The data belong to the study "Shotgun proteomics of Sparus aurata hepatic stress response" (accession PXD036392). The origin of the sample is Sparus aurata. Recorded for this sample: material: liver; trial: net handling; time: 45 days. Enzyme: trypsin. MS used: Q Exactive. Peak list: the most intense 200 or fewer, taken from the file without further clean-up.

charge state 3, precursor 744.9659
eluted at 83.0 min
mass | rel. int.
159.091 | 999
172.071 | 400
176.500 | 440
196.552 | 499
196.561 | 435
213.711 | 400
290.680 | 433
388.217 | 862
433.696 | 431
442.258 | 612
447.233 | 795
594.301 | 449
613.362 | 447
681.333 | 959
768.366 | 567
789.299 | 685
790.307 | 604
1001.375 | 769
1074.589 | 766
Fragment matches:
| m/z | ion |
|---|---|
| 447.233 | y3 +WNK |
| 594.301 | y4 +F |
| 681.333 | y5 +S |
| 768.366 | y6 +S |
| 789.299 | b6 |
| 1001.375 | b8-H2O |
| 159.091 | W immonium |
| 790.307 | b6 13C |
Call: [+42.0106]-TTEYHDETEDDSSSFWNK
Reliability: 0.90
Modifications: acetylation on the N-terminus; Chemical formula: C95H129N23O40; Monoisotopic mass: 2231.8767 Da; Precursor mass error: -0.4 ppm; Bond coverage: 5 of 17; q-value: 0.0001; Precursor neutral mass: 2231.876 Da; Residues whose order the peaks leave open: T1-D6, E7-S12, W16-K18